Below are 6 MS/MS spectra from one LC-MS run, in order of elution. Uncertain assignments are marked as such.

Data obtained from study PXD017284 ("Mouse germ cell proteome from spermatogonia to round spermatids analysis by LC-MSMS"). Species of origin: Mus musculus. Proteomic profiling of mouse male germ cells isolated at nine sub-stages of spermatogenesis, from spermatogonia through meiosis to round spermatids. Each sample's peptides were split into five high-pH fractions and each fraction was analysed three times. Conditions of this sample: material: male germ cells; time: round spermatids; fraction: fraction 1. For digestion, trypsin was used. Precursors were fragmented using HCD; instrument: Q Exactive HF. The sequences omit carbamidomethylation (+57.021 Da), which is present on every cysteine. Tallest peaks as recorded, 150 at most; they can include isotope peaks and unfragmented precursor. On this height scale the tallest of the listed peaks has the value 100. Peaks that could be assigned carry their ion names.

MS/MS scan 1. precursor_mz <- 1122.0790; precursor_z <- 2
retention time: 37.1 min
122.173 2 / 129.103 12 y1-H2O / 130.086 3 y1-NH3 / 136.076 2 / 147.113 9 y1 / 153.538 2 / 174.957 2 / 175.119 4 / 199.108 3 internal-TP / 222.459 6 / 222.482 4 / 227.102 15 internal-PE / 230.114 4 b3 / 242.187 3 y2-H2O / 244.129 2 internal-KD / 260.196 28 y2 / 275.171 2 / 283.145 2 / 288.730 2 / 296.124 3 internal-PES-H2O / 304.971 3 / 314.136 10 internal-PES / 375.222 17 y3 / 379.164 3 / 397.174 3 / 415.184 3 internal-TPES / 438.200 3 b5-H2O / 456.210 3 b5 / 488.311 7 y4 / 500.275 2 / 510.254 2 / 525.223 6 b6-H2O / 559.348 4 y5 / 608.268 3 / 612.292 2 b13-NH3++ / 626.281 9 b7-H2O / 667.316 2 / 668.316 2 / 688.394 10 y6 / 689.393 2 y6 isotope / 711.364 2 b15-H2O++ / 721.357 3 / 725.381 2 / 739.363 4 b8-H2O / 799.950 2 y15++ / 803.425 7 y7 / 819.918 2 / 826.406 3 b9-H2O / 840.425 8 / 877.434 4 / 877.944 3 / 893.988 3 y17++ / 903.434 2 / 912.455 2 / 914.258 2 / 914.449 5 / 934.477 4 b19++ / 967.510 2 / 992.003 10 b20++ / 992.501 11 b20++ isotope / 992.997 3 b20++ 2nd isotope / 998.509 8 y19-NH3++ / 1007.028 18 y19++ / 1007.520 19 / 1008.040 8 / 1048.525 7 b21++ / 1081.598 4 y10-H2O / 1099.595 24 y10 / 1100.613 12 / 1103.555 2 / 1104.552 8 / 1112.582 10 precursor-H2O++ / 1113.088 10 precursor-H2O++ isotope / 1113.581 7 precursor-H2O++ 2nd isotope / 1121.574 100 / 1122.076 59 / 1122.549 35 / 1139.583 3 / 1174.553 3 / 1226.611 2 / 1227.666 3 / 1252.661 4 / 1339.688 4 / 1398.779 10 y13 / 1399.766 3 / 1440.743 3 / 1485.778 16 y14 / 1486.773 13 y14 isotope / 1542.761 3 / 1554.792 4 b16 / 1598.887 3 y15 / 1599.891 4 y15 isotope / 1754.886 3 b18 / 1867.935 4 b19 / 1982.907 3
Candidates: {"AGTPESTLSGNKPAKDEALDLK with an M+1 precursor": "almost certain, 99%"}
Formula: C95H160N26O36
Neutral mass: 2242.143 Da (M+1 peak)

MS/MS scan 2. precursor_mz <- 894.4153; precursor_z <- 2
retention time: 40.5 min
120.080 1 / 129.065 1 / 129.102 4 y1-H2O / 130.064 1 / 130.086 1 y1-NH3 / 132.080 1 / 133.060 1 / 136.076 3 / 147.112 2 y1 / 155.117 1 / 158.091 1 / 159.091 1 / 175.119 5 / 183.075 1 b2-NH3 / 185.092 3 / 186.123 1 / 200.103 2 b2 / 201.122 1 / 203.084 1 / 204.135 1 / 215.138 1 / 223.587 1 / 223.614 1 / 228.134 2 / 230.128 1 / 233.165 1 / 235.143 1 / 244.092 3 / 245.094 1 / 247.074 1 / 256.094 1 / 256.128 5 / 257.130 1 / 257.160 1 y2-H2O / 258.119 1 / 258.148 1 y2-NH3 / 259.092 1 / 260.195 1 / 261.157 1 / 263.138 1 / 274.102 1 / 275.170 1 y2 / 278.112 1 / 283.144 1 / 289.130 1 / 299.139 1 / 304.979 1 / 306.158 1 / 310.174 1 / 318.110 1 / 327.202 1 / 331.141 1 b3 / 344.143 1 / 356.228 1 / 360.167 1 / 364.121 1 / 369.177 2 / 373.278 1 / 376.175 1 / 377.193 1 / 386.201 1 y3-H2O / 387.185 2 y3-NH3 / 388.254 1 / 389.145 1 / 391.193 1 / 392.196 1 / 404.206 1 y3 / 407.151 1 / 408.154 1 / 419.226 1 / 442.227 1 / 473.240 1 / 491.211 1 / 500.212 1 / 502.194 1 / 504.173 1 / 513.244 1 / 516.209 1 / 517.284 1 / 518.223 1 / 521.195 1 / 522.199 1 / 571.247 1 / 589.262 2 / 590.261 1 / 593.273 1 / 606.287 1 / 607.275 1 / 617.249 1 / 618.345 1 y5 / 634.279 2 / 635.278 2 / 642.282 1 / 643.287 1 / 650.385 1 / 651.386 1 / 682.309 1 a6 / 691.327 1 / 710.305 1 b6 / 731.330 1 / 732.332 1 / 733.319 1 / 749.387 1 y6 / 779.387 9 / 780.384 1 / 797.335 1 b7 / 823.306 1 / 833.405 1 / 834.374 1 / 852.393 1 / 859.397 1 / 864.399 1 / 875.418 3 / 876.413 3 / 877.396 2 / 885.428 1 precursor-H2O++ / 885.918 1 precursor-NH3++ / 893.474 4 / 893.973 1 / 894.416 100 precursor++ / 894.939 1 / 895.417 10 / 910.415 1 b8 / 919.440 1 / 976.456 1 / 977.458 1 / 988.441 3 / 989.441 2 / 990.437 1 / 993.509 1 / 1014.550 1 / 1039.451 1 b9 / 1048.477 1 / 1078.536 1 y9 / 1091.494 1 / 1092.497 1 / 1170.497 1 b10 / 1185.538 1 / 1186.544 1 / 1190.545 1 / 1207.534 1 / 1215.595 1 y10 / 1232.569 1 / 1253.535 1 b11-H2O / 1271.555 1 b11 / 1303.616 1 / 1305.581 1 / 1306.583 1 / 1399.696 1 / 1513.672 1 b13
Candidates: {"AQMQNHSLEMTLEQK": "highly likely, 90%"}
Formula: C73H122N22O26S2
Neutral mass: 1786.816 Da

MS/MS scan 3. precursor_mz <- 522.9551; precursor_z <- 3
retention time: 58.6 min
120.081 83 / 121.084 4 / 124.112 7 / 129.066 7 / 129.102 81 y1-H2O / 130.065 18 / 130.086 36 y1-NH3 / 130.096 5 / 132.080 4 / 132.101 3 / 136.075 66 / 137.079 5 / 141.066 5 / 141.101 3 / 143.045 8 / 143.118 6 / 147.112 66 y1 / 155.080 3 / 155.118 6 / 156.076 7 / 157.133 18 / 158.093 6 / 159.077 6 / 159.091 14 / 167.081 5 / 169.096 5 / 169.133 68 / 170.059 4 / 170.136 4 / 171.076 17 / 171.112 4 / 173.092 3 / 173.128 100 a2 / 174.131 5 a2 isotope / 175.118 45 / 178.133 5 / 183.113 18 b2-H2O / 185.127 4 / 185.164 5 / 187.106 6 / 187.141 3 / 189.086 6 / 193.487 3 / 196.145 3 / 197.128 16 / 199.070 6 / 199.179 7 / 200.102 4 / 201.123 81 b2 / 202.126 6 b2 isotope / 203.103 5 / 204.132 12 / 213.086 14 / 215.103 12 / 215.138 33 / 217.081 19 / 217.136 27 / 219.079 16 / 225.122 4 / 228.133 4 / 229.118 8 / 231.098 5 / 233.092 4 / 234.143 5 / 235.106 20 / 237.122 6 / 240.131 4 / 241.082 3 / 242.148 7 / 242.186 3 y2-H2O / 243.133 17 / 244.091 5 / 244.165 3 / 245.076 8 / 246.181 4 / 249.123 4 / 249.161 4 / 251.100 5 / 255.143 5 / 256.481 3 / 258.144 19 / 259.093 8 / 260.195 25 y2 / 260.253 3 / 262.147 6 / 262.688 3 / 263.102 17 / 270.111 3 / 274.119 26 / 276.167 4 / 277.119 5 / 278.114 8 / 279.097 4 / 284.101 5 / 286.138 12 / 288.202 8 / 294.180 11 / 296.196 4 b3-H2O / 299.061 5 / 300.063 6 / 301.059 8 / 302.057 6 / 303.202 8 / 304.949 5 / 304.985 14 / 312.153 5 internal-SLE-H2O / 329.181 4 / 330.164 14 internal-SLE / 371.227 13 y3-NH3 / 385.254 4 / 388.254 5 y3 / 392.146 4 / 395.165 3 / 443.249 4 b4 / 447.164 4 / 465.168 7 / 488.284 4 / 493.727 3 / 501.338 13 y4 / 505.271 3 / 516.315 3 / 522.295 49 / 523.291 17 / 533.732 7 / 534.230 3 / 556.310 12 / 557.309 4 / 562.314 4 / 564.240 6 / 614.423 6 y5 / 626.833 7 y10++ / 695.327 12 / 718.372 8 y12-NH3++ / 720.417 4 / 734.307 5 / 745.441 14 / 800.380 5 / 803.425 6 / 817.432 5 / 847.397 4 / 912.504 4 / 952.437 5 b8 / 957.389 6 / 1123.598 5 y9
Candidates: {"LSLEEENHLIQLK with an M+1 precursor": "almost certain, 99%"}
Formula: C69H116N18O23
Neutral mass: 1565.843 Da (M+1 peak)

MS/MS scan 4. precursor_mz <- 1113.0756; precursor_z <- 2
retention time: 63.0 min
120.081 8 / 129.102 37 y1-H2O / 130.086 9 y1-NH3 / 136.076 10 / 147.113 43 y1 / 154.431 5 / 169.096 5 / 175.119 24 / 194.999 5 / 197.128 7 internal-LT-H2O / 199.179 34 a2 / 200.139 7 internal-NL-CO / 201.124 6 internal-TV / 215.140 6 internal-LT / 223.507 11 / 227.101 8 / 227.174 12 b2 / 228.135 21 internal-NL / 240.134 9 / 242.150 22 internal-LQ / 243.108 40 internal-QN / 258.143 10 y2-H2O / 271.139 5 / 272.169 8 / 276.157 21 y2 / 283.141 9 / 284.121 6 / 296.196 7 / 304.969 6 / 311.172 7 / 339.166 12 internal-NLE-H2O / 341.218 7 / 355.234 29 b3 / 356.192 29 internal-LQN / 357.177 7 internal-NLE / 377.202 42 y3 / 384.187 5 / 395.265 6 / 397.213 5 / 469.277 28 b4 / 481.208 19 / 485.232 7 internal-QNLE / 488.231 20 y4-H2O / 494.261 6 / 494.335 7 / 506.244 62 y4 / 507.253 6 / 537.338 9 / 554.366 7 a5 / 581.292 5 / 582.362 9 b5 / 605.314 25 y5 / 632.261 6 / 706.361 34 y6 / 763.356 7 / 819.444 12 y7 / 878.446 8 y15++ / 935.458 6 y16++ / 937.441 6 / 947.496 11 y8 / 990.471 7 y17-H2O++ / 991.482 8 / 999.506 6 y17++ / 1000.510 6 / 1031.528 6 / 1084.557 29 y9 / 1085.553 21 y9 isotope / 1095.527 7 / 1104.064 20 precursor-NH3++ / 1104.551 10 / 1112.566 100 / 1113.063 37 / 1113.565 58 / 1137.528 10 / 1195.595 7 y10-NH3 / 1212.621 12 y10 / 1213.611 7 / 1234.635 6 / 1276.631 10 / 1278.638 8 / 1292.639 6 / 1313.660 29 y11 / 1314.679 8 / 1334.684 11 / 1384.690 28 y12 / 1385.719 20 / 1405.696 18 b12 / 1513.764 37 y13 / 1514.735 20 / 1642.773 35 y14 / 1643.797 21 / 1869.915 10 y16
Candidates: {"LLQNLEEATQHQLTVETEK with an M+1 precursor": "almost certain, 99%"}
Formula: C95H158N26O35
Neutral mass: 2224.137 Da (M+1 peak)

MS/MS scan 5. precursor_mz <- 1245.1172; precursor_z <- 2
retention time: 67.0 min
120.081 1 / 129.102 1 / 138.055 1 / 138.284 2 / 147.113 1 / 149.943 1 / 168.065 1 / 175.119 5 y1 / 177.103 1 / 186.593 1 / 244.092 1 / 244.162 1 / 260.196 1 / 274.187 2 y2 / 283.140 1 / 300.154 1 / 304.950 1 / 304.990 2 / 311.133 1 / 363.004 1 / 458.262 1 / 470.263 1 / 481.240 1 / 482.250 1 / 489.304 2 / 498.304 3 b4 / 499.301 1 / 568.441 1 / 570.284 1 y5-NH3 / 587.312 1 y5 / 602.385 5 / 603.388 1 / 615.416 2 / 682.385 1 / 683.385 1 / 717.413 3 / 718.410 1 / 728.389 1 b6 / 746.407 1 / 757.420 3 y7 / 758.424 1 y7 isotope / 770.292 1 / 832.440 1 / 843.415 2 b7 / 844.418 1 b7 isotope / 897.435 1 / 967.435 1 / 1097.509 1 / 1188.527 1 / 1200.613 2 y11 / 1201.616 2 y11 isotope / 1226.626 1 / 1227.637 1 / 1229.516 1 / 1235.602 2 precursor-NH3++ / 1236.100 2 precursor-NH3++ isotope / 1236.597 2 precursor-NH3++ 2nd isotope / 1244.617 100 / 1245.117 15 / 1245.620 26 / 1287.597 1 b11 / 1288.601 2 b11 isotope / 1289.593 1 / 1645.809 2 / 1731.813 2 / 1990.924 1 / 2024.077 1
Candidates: {"RLLDTEDELSDIQSDAVPSEVR with an M+2 precursor": "highly likely, 90%"}
Formula: C103H171N29O42
Neutral mass: 2488.220 Da (M+2 peak)

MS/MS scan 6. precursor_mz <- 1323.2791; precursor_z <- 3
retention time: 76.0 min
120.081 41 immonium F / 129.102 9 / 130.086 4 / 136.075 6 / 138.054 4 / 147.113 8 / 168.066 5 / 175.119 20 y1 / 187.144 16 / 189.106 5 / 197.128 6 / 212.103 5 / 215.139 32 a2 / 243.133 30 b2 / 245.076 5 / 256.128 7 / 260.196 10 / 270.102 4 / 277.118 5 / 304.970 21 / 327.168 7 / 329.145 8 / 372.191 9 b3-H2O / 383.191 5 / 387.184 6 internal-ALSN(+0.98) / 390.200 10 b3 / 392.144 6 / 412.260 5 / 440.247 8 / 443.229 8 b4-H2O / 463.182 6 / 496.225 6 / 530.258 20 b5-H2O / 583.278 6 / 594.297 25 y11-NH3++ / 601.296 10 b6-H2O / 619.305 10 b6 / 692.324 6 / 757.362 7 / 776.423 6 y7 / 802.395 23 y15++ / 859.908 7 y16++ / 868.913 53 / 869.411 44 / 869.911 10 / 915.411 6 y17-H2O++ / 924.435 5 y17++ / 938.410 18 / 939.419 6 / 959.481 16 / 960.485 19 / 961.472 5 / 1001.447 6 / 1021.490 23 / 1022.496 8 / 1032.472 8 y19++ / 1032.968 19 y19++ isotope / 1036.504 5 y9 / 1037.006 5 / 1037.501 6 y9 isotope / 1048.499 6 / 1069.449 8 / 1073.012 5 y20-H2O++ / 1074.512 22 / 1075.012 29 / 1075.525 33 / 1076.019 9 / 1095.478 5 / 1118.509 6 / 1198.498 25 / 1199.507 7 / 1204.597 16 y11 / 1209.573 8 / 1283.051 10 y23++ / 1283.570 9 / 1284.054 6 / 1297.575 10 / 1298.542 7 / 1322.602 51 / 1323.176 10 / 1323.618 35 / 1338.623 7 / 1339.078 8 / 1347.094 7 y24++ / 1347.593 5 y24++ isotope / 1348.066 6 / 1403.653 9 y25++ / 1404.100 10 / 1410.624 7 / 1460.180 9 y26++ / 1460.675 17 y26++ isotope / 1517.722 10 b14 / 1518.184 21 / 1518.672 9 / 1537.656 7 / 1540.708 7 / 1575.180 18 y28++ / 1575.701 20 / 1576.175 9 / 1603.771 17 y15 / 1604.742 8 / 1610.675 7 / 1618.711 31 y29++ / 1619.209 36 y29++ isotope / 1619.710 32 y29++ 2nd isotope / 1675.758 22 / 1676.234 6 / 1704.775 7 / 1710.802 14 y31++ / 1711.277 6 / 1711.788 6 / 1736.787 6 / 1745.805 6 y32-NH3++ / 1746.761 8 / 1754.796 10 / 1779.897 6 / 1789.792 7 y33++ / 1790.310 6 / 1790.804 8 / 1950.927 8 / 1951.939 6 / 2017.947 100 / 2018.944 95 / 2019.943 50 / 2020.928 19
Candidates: {"ELFASALSN(+0.98)DLLQNCQVSEEDGRGEPAMESSQIVSR": "about even, 60%", "ELFASALSNDLLQN(+0.98)CQVSEEDGRGEPAMESSQIVSR": "less likely, 5%"}
The site of the modification is ambiguous.
Neutral mass: 3966.815 Da